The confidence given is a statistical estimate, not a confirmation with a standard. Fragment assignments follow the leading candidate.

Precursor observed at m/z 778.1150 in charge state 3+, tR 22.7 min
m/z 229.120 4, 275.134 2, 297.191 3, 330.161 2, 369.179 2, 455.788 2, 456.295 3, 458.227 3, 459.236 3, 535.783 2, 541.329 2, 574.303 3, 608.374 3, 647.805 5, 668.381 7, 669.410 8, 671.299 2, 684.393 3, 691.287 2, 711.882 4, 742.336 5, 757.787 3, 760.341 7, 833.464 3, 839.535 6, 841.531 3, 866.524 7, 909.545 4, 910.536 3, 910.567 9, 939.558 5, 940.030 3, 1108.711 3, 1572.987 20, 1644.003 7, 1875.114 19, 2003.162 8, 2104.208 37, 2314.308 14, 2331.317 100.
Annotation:
541.33  y5+
839.54  y8+
910.57  y9+
455.79  y9++
1108.71  y11+
1572.99  y16+
1644.00  y17+
909.55  y19++
1875.11  y20+
2003.16  y21+
2104.21  y22+
229.12  b2+
330.16  b3+
458.23  b4+
760.34  b8+
711.88  b15++
671.30  b7-H2O+
742.34  b8-H2O+
297.19  int(PAK)
Peptide: VQ(+0.98)TQGSSAPAKPAVVAAVKPVTPK (confidence 0.85)
Modifications: deamidation on Q2; Molecular formula: C104H178N28O32; Monoisotopic mass: 2331.3162 Da; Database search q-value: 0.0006; Source protein: Stalk-specific protein X (stpX, A0A0H3C927); Residues: 133-156; Measured neutral mass: 2331.323 Da; Order not fixed by the main ion series: V1-Q2, P9-A13, A17-K19, P20-K24

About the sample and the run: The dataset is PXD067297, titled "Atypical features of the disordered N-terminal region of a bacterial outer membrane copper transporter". The sample was sourced from Caulobacter vibrioides NA1000. Conditions of this sample: strain: NA1000; medium: PYE. Proteins were cut into peptides with trypsin. The mass spectrometer was timsTOF Pro.